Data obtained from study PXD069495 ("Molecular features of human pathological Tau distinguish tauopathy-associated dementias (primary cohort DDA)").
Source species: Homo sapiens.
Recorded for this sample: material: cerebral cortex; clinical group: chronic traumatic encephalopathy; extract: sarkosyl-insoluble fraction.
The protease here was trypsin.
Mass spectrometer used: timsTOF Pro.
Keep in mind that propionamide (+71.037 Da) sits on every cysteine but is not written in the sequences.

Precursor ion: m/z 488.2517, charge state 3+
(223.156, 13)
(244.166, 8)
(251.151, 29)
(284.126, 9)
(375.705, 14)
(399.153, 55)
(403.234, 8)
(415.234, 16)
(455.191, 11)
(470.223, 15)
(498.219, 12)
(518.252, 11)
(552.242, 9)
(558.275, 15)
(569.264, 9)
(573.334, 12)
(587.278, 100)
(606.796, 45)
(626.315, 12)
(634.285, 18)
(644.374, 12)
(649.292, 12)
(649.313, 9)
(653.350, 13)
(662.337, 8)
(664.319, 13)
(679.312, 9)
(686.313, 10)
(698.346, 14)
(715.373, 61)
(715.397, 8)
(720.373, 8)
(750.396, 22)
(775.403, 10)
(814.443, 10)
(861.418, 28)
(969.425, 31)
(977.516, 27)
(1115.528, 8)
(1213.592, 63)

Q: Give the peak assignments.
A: 244.166 [y2 +PK], 415.234 [y4 +GN], 587.278 [y6 +GD], 715.373 [y7 +K], 814.443 [y8 +V], 1115.528 [y11 +GED], 558.275 [y11^2], 606.796 [y12^2 +P], 251.151 [b2 +HL], 649.292 [b6], 569.264 [y6-18], 698.346 [y7-17], 223.156 [a2], 284.126 [int(PGE)], 399.153 [int(PGED)], 498.219 [int(PGEDV)], 626.315 [int(PGEDVK)]

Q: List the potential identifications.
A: HLPGEDVKGDGNPK (0.99)

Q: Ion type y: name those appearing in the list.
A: y2, y4, y6, y7, y8, y11 and y12.